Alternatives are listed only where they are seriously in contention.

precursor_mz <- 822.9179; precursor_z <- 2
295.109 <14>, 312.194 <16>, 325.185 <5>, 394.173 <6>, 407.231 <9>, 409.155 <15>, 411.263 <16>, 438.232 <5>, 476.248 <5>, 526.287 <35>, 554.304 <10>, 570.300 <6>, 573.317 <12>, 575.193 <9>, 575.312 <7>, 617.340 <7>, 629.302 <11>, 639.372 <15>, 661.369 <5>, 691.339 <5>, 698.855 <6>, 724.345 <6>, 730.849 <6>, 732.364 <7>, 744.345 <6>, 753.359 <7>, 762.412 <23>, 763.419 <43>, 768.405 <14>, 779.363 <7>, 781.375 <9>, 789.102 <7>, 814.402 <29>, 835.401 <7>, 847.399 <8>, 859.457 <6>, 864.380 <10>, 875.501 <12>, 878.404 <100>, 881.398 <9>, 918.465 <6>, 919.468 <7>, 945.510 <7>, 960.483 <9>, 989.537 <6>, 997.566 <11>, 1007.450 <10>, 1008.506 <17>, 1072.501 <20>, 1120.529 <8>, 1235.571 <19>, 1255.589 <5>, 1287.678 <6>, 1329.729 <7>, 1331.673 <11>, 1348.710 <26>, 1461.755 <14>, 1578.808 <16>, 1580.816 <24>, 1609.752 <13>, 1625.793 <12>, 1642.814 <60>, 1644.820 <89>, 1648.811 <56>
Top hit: ALM(ox)QLDFQQFLM(ox)K
Certainty: high
Formula: C74H117N17O21S2
Theoretical neutral mass: 1643.8051 Da
Share of listed intensity explained: 19%
Bonds covered: 5 of 12
From protein: Syndetin (Vps50, Q8CI71)
Protein positions: 875-887
Species: Mus musculus
Fragment annotation: parent at 1644.820; parent-NH3^2 at 814.402; y8 at 1072.501; b5 at 573.317; y4 at 554.304; y3 at 407.231; b7 at 835.401; b11-CH4SO at 1287.678; y11^2 at 730.849
Further peaks fit a co-eluting peptide: FM(ox)NPFNLPNLYQK/2 at m/z 821.41, with b2 at 295.109; b3 at 409.155; y3 at 438.232; y6 at 762.412; y7 at 875.501; y8 at 989.537

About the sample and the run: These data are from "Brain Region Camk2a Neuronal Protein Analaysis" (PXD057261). The sample is from Mus musculus. The sample: extract: BONCAT-labelled protein enrichment (DBCO beads). Enzymatic digestion was performed using trypsin. Instrument of acquisition: timsTOF Pro.